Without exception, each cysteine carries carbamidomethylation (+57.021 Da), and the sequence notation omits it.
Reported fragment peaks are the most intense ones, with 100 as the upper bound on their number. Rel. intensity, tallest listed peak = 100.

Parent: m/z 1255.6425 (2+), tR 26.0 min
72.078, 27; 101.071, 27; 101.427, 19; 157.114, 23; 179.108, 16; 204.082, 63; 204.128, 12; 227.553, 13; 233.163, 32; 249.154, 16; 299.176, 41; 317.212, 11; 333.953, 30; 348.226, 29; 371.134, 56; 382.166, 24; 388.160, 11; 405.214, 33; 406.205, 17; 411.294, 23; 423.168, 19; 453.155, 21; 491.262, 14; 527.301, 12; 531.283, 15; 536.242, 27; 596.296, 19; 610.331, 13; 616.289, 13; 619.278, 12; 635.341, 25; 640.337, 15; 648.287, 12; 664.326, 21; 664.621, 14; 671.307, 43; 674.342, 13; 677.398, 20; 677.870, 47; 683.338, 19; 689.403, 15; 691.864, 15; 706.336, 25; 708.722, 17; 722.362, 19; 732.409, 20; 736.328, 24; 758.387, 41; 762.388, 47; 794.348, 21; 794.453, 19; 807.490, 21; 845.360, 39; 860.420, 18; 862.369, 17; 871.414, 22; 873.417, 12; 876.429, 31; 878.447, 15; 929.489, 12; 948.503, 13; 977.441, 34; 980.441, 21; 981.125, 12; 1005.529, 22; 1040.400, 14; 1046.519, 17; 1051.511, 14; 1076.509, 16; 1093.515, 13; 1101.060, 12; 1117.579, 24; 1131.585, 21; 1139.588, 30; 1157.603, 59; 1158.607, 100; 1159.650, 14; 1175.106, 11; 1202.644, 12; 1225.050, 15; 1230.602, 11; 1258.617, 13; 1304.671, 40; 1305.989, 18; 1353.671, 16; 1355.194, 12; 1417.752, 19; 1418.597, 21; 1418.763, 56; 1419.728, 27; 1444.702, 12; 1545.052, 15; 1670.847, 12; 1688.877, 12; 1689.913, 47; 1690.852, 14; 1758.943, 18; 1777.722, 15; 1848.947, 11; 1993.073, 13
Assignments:
762.388  y7+
876.429  y8+ +N
1157.603  y11+ +PAI
1304.671  y12+ +F
1417.752  y13+ +L
1117.579  y21++
405.214  b3+ +LYQ
536.242  b4+ +M
980.441  b9+
1093.515  b10+ +L
1353.671  b12+ +LF
1139.588  y11-H2O+
862.369  b8-NH3+
1076.509  b10-NH3+
249.154  a2+
72.078  imm. V
101.071  imm. Q
Best match: LYQMQASGTLLFPAINVNDSVTK
Reliability: highly likely
Theoretical neutral mass: 2509.2887 Da
Precursor mass error: -7.3 ppm
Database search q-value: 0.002

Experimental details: The protein sample was treated with trypsin for digestion. Measurements were performed with 6540 Q-TOF LC/MS as the instrument.